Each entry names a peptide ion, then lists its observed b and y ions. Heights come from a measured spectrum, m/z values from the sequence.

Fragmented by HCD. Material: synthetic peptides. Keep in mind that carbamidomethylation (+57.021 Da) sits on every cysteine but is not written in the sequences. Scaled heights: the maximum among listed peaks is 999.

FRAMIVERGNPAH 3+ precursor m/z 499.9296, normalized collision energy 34
[156.077, 999] y1
[671.856, 589] b12 2+
[587.811, 569] b10 2+
[636.338, 140] b11 2+
[619.338, 70] b5
[502.279, 50] b8 2+
[530.790, 40] b9 2+
[324.167, 30] y3
[506.254, 30] b4
[718.407, 30] b6
[227.114, 20] y2
[304.177, 20] b2
[326.170, 20] y6 2+
[847.449, 20] b7
[495.231, 10] y5
[597.806, 10] y11 2+

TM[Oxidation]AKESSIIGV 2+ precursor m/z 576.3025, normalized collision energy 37
[175.108, 999] y2
[751.329, 519] b7
[249.090, 509] b2
[118.086, 480] y1
[864.413, 370] b8
[320.127, 320] b3
[577.265, 230] b5
[288.192, 170] y3
[664.297, 150] b6
[448.222, 120] b4
[376.168, 30] b7 2+
[332.652, 20] b6 2+

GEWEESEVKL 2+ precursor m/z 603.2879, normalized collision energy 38
[260.197, 999] y2
[187.071, 290] b2
[359.265, 260] y3
[833.425, 250] y7
[704.383, 230] y6
[575.340, 210] y5
[373.151, 100] b3
[1019.504, 90] y8
[132.102, 80] y1
[488.308, 50] y4

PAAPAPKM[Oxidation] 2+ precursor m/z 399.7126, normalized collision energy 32
[391.201, 999] y3
[169.097, 969] b2
[559.291, 370] y5
[240.134, 360] b3
[166.053, 170] y1
[630.328, 140] y6
[701.365, 140] y7
[408.224, 110] b5
[462.238, 110] y4
[280.149, 100] y5 2+
[294.148, 90] y2
[337.187, 70] b4

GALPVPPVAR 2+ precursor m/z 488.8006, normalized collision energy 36
[539.330, 999] y5
[270.169, 799] y5 2+
[735.451, 739] y7
[442.277, 220] y4
[638.398, 90] y6
[175.119, 70] y1
[242.150, 50] b3
[129.066, 30] b2
[339.203, 20] b4
[345.224, 20] y3
[246.156, 10] y2

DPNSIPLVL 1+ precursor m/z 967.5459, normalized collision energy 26
[441.307, 999] y4
[527.246, 410] b5
[414.162, 310] b4
[836.451, 210] b8
[231.170, 70] y2
[737.383, 70] b7
[327.130, 40] b3
[554.391, 40] y5
[624.299, 30] b6
[213.087, 20] b2

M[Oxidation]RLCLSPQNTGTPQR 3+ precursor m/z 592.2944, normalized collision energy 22
[499.754, 999] y9 2+
[777.375, 936] b6
[558.299, 476] y5
[773.390, 365] y7
[609.292, 301] b10 2+
[389.191, 222] b6 2+
[659.347, 222] y6
[400.230, 206] y3
[690.343, 190] b5
[998.501, 143] y9
[501.747, 127] b8 2+
[543.270, 111] y10 2+
[558.768, 111] b9 2+
[501.278, 95] y4
[577.258, 95] b4
[1002.486, 79] b8
[688.326, 63] b12 2+
[200.619, 48] y3 2+
[901.449, 48] y8
[175.119, 32] y1
[289.133, 32] b4 2+
[345.675, 32] b5 2+
[387.199, 32] y7 2+
[437.717, 32] b7 2+
[637.803, 32] b11 2+
[679.828, 32] y12 2+
[1116.529, 16] b9

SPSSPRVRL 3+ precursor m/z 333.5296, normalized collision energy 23
[407.748, 999] y7 2+
[456.275, 697] y8 2+
[364.232, 58] y6 2+
[185.092, 46] b2
[320.716, 23] y5 2+

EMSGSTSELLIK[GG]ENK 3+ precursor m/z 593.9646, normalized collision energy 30
[745.420, 999] y5
[632.336, 919] y4
[858.504, 669] y6
[594.335, 539] y9 2+
[971.588, 320] y7
[390.198, 210] y3
[261.156, 200] y2
[760.402, 200] y13 2+
[147.113, 160] y1
[1100.631, 150] y8
[1187.663, 130] y9
[261.090, 120] b2
[373.214, 120] y5 2+
[644.859, 110] y10 2+
[429.756, 100] y6 2+
[688.375, 80] y11 2+
[716.886, 80] y12 2+
[809.298, 70] b8
[486.298, 60] y7 2+
[922.382, 40] b9
[316.672, 30] y4 2+
[680.256, 30] b7

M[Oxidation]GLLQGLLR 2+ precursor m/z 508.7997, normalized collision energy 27
[699.451, 999] y6
[318.148, 759] b3
[586.367, 659] y5
[458.309, 509] y4
[205.064, 300] b2
[869.557, 170] y8
[812.535, 160] y7
[431.232, 130] b4
[288.203, 110] y2
[175.119, 100] y1
[559.291, 50] b5
[350.229, 40] y6 2+
[401.287, 30] y3
[406.771, 20] y7 2+
[729.396, 20] b7
[842.480, 20] b8
[293.687, 10] y5 2+

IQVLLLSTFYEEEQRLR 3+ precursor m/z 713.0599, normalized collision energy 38
[242.150, 999] b2
[948.515, 799] y15 2+
[898.981, 629] y14 2+
[785.897, 470] y12 2+
[842.439, 470] y13 2+
[729.355, 340] y11 2+
[341.218, 320] b3
[175.119, 310] y1
[685.839, 110] y10 2+
[288.203, 90] y2
[572.363, 90] y4
[635.315, 90] y9 2+
[830.448, 90] y6
[701.405, 80] y5
[1012.544, 80] y16 2+
[454.302, 60] b4
[1269.622, 60] y9
[1457.702, 60] y11
[415.728, 50] y6 2+
[561.781, 50] y8 2+
[1122.554, 50] y8
[351.206, 20] y5 2+
[480.249, 20] y7 2+
[959.490, 20] y7
[1370.670, 20] y10

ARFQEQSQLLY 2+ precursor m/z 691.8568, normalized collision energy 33
[975.464, 999] b8
[1088.548, 669] b9
[760.374, 290] b6
[295.165, 250] y2
[632.315, 220] b5
[544.778, 210] b9 2+
[182.081, 200] y1
[424.206, 190] b7 2+
[847.406, 170] b7
[380.690, 150] b6 2+
[503.272, 140] b4
[488.236, 110] b8 2+
[228.146, 50] b2
[316.661, 50] b5 2+
[1201.632, 50] b10
[375.214, 20] b3
[408.249, 10] y3

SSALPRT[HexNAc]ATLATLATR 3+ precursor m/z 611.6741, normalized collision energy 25
[737.915, 999] y12 2+
[612.346, 799] b6
[829.975, 380] y14 2+
[246.108, 290] b3
[561.336, 280] y5
[611.338, 170] y10 2+
[794.457, 170] y13 2+
[632.373, 160] y6
[175.071, 140] b2
[460.288, 120] y4
[347.204, 110] y3
[359.193, 110] b4